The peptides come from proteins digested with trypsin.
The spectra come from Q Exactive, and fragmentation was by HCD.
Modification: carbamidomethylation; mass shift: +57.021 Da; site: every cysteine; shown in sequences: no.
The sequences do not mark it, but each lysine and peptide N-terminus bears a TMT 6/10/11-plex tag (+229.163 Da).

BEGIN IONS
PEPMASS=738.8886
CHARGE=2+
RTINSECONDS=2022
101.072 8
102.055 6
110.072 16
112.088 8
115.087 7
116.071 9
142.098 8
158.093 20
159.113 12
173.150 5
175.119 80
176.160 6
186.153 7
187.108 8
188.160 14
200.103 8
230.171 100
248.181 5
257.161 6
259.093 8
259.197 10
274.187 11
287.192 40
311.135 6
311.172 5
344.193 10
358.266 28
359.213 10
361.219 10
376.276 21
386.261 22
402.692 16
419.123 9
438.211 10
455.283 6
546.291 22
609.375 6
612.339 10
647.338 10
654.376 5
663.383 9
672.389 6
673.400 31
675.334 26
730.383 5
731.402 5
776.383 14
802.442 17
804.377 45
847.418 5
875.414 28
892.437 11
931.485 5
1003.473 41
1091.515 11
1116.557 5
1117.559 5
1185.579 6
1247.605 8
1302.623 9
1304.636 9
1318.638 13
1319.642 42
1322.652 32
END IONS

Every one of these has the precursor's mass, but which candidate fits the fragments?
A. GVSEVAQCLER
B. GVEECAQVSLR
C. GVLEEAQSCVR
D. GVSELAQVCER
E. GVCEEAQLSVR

E fits best. Matched b and y ions by option: 5 for A, 8 for B, 5 for C, 4 for D and 15 for E.

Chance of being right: 99%
What each peak is:
m/z 101.072: immonium Q
m/z 102.055: immonium E
m/z 112.088: immonium R-NH3
m/z 158.093: y1-NH3
m/z 159.113: internal-SV-CO
m/z 175.119: y1
m/z 187.108: internal-SV
m/z 200.103: internal-AQ
m/z 230.171: intact tag
m/z 257.161: y2-NH3
m/z 259.093: internal-EE
m/z 259.197: a1
m/z 274.187: y2
m/z 287.192: b1
m/z 344.193: y3-NH3
m/z 358.266: a2
m/z 361.219: y3
m/z 386.261: b2
m/z 419.123: internal-CEE
m/z 546.291: b3
m/z 647.338: a4
m/z 673.400: y6
m/z 675.334: b4
m/z 776.383: a5
m/z 802.442: y7
m/z 804.377: b5
m/z 847.418: a6
m/z 875.414: b6
m/z 931.485: y8
m/z 1003.473: b7
m/z 1091.515: y9
m/z 1116.557: b8
m/z 1117.559: b8 iso1
m/z 1185.579: b9-H2O